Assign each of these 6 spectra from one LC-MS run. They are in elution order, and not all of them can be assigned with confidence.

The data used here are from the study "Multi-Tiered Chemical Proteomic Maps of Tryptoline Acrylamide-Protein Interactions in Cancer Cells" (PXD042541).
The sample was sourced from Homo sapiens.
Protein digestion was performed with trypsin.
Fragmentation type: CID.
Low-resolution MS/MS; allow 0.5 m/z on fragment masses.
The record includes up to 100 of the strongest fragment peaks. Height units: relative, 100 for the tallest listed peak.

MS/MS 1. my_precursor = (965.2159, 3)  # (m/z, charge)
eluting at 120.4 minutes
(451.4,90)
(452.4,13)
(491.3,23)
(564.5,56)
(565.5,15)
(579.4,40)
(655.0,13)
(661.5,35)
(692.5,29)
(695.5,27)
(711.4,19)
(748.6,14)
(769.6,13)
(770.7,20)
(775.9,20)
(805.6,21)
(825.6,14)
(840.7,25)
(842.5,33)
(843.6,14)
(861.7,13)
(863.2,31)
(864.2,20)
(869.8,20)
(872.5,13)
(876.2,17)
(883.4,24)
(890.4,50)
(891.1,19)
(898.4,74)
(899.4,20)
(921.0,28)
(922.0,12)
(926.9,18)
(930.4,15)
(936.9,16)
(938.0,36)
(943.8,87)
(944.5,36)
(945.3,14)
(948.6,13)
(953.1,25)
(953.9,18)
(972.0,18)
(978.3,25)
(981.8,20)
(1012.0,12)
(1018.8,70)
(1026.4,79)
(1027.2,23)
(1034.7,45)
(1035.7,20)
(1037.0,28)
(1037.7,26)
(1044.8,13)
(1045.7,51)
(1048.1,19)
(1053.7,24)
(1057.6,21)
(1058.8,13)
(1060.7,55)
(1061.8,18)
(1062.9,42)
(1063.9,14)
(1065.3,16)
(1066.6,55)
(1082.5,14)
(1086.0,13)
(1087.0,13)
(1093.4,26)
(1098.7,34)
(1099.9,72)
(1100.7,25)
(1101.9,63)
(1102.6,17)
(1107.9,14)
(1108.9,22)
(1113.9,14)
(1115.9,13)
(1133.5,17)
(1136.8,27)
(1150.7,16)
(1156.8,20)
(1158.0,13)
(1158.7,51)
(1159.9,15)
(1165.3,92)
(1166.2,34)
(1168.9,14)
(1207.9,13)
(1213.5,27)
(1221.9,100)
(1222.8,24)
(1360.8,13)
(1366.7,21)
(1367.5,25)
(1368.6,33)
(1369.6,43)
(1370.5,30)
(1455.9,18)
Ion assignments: {"y1": 451.4, "y2": 564.5, "y3": 695.5, "y4": 842.5, "y6": 1098.7, "b3": 981.8, "b5": 1207.9, "b6 2+": 655.0, "b10 2+": 898.4, "b12 2+": 1026.4, "b13 2+": 1099.9, "b14 2+": 1165.3, "b15 2+": 1221.9, "y4-NH3": 825.6, "b9 2+ or a2": 840.7, "y1 iso1": 452.4, "y2 iso1": 565.5}
Suggested sequence: (+304.21)-MK(+304.21)IPETLEEDQQFMLK(+304.21) with an M+1 precursor 0.99
Backbone bonds with an ion: 8 of 15 | Order not fixed by the main ion series: M1-I3, P4-E5, L7-D10

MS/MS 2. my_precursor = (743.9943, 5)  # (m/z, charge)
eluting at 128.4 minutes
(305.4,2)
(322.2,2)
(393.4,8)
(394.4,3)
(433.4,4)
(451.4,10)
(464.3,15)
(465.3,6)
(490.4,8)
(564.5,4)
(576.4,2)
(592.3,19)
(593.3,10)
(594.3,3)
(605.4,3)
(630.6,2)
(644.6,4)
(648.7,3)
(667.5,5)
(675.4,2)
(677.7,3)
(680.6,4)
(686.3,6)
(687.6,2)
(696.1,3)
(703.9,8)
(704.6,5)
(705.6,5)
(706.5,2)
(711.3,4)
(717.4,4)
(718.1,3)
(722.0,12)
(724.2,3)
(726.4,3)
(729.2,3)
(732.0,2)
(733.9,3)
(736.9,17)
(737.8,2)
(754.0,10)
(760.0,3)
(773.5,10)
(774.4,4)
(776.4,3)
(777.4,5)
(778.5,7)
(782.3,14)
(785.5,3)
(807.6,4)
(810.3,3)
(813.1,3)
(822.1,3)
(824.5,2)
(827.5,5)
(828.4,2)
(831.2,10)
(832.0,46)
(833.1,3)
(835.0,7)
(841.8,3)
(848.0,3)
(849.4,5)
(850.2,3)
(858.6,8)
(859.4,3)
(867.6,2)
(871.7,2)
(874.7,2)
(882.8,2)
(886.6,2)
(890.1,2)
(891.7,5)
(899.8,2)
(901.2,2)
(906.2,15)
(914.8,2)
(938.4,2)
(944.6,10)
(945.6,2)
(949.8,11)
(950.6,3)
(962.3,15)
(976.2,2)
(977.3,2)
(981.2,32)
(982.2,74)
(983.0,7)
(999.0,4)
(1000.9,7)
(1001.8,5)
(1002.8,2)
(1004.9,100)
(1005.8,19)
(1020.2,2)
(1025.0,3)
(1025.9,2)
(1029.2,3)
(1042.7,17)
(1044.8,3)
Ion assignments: {"y2": 322.2, "y3": 393.4, "y4": 464.3, "y5": 592.3, "b1": 433.4, "b2": 490.4, "b13 2+": 831.2, "b5 or b12 2+": 773.5, "y3 iso1": 394.4, "y4 iso1": 465.3}
Suggested sequence: (+304.21)-QGPGEPPPRPDLDPELYLSVHDPAGALQAAFR with an M+1 precursor 0.98
Backbone bonds with an ion: 7 of 31 | Order not fixed by the main ion series: P3-D13, P14-L27, F31-R32

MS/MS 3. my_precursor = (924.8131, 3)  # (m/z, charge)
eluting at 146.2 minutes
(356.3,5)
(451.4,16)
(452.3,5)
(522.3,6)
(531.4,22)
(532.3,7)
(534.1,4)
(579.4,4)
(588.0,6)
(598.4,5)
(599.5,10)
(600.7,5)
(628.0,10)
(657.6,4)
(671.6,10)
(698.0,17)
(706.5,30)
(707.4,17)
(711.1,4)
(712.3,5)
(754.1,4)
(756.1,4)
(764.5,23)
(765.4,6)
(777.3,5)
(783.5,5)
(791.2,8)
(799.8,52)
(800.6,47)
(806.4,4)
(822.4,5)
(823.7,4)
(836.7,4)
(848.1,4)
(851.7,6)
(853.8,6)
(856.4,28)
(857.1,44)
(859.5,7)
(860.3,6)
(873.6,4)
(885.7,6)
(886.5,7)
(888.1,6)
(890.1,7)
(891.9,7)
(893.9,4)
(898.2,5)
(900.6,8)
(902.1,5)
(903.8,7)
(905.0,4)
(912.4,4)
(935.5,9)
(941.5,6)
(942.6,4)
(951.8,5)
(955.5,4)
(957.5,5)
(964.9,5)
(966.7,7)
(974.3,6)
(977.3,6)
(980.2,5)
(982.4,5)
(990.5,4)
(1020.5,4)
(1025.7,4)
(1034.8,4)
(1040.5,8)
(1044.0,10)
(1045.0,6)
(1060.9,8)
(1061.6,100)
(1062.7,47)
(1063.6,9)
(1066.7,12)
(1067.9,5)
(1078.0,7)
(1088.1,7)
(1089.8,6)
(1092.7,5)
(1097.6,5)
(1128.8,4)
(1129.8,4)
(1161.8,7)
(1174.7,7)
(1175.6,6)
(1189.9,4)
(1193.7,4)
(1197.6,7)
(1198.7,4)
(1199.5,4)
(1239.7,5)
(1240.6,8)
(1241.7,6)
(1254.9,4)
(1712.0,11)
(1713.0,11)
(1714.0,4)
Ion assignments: {"y1": 451.4, "y2": 522.3, "y4": 706.5, "y7": 1061.6, "y7 2+": 531.4, "y8": 1174.7, "b5": 822.4, "b6": 935.5, "b7": 1066.7, "b8": 1197.6, "b8 2+": 599.5, "b9 2+": 628.0, "b10 2+": 671.6, "b12 2+": 764.5, "b13 2+": 799.8, "b14": 1712.0, "b14 2+": 856.4, "b15 2+": 905.0, "b11-H2O 2+": 698.0, "b13-H2O 2+": 791.2, "y1 iso1": 452.3, "y4 iso1": 707.4, "y7 iso1": 1062.7, "y8 iso1": 1175.6, "b8 iso1": 1198.7, "b14 iso1": 1713.0}
Suggested sequence: (+304.21)-N(+0.98)GMTLLMMGSADALPEEPSAK(+304.21) 0.90
Mass error: +4.8 ppm | Backbone bonds with an ion: 13 of 20 | Order not fixed by the main ion series: N1-L5, A11-D12, P18-S19

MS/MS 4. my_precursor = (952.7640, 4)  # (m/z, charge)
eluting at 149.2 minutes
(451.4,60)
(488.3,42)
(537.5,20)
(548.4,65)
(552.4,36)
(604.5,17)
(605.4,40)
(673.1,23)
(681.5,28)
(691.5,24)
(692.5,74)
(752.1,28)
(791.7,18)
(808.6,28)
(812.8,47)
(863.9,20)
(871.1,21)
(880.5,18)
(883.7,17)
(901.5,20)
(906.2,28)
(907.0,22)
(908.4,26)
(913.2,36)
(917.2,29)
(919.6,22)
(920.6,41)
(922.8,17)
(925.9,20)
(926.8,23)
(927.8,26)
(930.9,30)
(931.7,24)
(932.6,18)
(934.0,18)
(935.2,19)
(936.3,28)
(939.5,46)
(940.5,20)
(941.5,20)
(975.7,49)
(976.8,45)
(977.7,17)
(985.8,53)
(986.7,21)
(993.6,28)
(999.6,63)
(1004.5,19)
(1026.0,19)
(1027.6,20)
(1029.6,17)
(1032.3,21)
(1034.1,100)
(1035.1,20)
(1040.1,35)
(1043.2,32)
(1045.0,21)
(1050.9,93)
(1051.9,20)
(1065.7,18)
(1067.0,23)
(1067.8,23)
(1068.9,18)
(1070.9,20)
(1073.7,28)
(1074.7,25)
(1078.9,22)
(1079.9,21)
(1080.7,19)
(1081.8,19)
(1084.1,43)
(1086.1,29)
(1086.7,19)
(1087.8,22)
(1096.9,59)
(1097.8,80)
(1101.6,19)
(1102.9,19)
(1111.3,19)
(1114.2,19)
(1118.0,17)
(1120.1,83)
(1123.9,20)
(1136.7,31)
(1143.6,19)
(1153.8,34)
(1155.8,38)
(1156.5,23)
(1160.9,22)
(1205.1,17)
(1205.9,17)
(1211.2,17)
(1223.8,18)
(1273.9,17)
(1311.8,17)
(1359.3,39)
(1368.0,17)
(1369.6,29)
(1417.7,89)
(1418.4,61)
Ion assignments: {"y1": 451.4, "y2": 552.4, "y3": 681.5, "y4": 812.8, "y5": 941.5, "y15 2+": 1273.9, "y17 2+": 1368.0, "b3": 604.5, "b7": 1073.7, "b8": 1160.9, "b14 2+": 939.5, "b16 2+": 1096.9, "b18 2+": 1369.6}
Suggested sequence: (+304.21)-GLEVEQLSTTC(+57.02)QNLQWLK(+304.21)EEMETK(+304.21) with an M+1 precursor 0.70; else (+304.21)-GLEVEQLSTTC(+57.02)QN(+0.98)LQWLK(+304.21)EEMETK(+304.21) 0.10
A deamidated peptide is hard to tell from a heavier isotope of the unmodified one.

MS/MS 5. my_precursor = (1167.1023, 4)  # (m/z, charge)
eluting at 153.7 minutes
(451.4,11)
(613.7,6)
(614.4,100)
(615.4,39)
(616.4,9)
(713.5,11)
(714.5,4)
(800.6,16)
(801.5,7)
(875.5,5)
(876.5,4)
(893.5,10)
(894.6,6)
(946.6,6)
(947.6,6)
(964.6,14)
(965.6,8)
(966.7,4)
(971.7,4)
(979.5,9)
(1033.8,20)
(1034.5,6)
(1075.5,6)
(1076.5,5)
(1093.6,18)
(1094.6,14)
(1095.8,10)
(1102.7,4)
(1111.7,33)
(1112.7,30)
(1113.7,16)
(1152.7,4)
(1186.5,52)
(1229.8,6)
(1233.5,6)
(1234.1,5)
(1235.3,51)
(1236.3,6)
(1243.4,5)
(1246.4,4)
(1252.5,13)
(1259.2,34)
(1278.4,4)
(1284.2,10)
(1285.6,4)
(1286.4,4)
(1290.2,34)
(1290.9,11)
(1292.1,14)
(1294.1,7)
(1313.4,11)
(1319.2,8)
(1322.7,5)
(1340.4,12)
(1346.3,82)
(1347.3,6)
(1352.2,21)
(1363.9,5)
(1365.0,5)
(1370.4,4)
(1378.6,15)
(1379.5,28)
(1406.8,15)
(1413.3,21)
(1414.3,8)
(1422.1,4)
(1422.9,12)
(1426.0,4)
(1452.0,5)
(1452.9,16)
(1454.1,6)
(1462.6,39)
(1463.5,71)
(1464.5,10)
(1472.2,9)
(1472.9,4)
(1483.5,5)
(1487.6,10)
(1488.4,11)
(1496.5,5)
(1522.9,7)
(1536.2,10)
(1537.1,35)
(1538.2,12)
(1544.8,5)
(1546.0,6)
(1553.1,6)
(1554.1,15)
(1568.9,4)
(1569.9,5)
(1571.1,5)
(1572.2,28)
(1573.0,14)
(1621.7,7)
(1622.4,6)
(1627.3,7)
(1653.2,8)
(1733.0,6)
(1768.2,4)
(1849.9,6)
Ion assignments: {"y1": 451.4, "y2": 614.4, "y3": 713.5, "y4": 800.6, "y9": 1363.9, "y17 2+": 1152.7, "b8": 893.5, "b9": 964.6, "b10": 1111.7, "b15": 1568.9, "b8-H2O": 875.5, "b10-H2O": 1093.6, "y2 iso1": 615.4, "y3 iso1": 714.5, "y4 iso1": 801.5, "b8 iso1": 894.6, "b10-H2O iso1": 1094.6, "y9 iso1": 1365.0}
Suggested sequence: YSDLTTLVAFPSSSVYPTK(+304.21)DEENNPLETEYGLSVYK(+304.21) 0.90
Mass error: +5.2 ppm | Backbone bonds with an ion: 10 of 35 | Order not fixed by the main ion series: Y1-V8, P11-V15, Y16-K19, D20-E27, T28-L32

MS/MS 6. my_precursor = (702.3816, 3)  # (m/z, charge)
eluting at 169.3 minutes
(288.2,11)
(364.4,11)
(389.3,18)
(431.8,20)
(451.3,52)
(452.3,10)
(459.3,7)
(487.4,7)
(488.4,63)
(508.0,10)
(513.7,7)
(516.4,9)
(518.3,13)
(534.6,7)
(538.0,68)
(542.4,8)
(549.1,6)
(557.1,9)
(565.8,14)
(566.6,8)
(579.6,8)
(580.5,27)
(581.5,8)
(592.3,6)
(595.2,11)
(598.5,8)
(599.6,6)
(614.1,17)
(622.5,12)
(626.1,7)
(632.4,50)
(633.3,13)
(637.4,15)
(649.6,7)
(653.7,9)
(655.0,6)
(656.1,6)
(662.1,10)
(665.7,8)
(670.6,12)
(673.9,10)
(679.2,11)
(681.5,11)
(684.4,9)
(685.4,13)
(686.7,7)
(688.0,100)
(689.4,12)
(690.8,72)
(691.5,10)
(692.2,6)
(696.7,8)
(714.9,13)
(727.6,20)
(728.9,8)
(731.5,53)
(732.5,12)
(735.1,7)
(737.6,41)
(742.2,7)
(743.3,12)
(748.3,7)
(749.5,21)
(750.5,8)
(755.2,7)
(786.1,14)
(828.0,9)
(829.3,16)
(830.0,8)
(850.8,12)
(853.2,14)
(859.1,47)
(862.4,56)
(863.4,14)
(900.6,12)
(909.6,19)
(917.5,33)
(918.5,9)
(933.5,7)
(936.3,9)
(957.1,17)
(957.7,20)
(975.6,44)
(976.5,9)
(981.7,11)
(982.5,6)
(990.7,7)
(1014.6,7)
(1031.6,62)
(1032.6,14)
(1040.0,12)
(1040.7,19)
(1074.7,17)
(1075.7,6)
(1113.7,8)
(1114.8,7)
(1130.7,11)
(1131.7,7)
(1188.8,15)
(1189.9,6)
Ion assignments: {"y2": 288.2, "y3": 389.3, "y4": 518.3, "y5": 632.4, "y6": 731.5, "y7": 917.5, "y7 2+": 459.3, "y8": 1031.6, "y8 2+": 516.4, "y9": 1130.7, "y9 2+": 565.8, "y10 2+": 622.5, "b4": 749.5, "b5": 862.4, "b6": 975.6, "b6 2+": 488.4, "b7": 1074.7, "b7 2+": 538.0, "b8": 1188.8, "b8 2+": 595.2, "b9 2+": 688.0, "b10 2+": 737.6, "b12 2+": 859.1, "b13 2+": 909.6, "y8-NH3": 1014.6, "b14-H2O 2+": 957.1, "y11 2+ or b9-H2O 2+": 679.2, "precursor-H2O 3+": 696.7, "y5 iso1": 633.3, "y6 iso1": 732.5, "b4 iso1": 750.5, "b5 iso1": 863.4, "y7 iso1": 918.5, "b6 iso1": 976.5, "y8 iso1": 1032.6, "b7 iso1": 1075.7, "y9 iso1": 1131.7, "b8 iso1": 1189.9}
Suggested sequence: (+304.21)-VN(+0.98)DDIIVNWVNETLR 0.80